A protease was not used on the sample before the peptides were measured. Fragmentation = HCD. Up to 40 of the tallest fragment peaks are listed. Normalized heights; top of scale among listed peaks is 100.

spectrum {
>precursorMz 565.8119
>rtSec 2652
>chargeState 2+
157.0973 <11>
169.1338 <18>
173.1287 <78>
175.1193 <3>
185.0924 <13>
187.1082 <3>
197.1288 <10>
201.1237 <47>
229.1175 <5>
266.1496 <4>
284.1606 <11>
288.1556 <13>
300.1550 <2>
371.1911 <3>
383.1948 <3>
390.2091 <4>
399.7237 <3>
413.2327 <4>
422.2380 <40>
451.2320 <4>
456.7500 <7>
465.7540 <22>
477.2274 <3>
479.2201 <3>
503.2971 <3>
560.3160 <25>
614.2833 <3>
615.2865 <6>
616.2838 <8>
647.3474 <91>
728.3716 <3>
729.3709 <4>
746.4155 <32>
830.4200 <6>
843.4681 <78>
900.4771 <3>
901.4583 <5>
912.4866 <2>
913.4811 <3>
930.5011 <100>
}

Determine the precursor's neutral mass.
1129.609 Da, the result of (m/z minus 1.00728) times 2.

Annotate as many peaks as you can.
175.1193: y1
390.2091: y3
503.2971: y4
560.3160: y5
647.3474: y6
746.4155: y7
843.4681: y8
422.2380: y8(2+)
930.5011: y9
465.7540: y9(2+)
201.1237: b2
288.1556: b3
413.2327: y8-H2O(2+)
912.4866: y9-H2O
913.4811: y9-NH3
456.7500: y9-H2O(2+)
173.1287: a2
157.0973: SP-CO internal
169.1338: PV-CO internal
185.0924: SP internal
187.1082: VS internal
197.1288: PV internal
266.1496: VSP-H2O internal
284.1606: VSP internal
371.1911: SPVS internal

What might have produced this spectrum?
TVSPVSGINTR (high, 99%)

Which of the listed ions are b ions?
b2 and b3.

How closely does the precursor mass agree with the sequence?
A theoretical m/z of 565.8118 puts the error at +0.1 ppm.

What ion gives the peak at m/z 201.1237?
m/z 201.1237 is assigned as b2, that is, the first 2 residues (TV), charge 1+.

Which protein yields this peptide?
Spindle and centriole-associated protein 1 (SPICE1, Q8N0Z3), residues 798 to 808.